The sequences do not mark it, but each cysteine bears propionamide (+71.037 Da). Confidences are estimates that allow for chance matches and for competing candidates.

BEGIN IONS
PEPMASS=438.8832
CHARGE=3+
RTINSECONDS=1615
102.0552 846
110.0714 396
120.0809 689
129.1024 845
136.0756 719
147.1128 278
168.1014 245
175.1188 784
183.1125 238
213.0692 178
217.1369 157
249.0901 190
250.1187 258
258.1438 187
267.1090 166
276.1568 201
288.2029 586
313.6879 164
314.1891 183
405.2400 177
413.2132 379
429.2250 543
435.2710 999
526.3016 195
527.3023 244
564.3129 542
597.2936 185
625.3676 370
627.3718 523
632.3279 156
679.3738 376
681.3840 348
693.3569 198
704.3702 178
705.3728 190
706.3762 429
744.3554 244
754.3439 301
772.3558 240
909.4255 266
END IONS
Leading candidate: NYKSEEEFIR
Conf.: 0.99
Modified residues: none
Elemental formula: C58H87N15O20
Monoisotopic mass: 1313.6252 Da
Precursor error: +2.0 ppm
Cleavages seen: 6 of 9
Order not shown by the fragments: N1-K3, S4-E5
Ions assigned:
ion	m/z
immonium E	102.0552
immonium F	120.0809
immonium Y	136.0756
y1	175.1188
a2	250.1187
y2	288.2029
y3	435.2710
y4	564.3129
y5	693.3569
y7	909.4255

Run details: Material from Bos taurus was analysed. Sample details: strain: German Holstein; material: kidney cortex and medulla; medium: total mixed ration, 15% crude protein. Enzyme used for proteolysis: trypsin. MS used: Q Exactive HF.